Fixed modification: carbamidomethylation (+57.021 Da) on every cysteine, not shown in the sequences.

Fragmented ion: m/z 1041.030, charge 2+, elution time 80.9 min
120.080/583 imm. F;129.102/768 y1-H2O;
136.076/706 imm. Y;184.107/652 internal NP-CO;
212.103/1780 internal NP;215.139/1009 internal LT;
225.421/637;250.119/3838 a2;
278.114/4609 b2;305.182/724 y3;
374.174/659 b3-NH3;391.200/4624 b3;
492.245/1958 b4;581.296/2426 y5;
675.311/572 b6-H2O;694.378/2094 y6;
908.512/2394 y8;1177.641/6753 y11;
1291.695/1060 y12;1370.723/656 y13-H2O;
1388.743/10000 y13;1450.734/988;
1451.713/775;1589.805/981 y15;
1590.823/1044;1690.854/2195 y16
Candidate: NYLTSNPNPTATILFEGTK 99%
Mods: none; Chemical formula: C93H145N23O31; Protein: Uncharacterized protein (A0A3Q7FGM4); Organism: Solanum lycopersicum; Observed mass: 2080.045 Da; Order taken from the database: N1-Y2, S5-N6, P9-A11, T12-I13, F15-E16, G17-K19

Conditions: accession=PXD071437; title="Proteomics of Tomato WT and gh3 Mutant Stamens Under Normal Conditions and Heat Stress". In terms of species, the sample is from Solanum lycopersicum. Recorded for this sample: strain: Micro-Tom; material: stamens from 10 mm floral buds. Enzymatic digestion was performed using trypsin. MS/MS acquired on Q Exactive.